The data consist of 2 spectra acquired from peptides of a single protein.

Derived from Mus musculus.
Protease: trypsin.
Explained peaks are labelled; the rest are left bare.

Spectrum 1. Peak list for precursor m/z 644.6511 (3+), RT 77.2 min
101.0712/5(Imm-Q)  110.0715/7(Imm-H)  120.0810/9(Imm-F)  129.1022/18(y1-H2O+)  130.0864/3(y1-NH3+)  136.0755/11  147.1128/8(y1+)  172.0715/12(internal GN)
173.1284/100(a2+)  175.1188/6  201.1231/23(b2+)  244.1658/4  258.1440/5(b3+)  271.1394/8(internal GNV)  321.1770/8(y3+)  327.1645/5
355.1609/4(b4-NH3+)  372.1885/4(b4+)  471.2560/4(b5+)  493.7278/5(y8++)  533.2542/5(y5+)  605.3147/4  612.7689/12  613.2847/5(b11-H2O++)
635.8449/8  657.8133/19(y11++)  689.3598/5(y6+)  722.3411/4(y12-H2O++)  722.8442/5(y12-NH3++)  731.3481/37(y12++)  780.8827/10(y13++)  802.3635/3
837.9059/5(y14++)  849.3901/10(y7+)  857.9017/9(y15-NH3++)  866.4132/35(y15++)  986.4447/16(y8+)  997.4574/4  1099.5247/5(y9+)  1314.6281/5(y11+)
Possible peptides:
  SLGNVFSQIHC(cam)RPDSSK (prob. 99%)

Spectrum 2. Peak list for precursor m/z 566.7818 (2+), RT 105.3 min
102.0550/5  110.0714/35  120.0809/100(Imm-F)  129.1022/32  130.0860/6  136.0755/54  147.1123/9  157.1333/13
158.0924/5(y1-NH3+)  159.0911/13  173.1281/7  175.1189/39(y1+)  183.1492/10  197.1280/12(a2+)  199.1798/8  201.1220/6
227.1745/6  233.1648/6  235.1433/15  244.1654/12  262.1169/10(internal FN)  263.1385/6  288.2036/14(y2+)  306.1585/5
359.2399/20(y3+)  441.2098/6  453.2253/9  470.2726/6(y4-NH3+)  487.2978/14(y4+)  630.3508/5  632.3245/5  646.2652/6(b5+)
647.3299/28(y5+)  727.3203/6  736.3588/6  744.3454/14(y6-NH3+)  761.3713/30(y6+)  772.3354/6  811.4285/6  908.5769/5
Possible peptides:
  (pyro)-QLFNC(cam)QALR (prob. 99%)

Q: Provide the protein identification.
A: Leucine-rich repeat-containing protein 7 (Lrrc7, Q80TE7).

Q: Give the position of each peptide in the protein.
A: QLFNCQALR (64-72), SLGNVFSQIHCRPDSSK (904-920).

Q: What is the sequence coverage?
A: 26 out of 1490 residues (2%).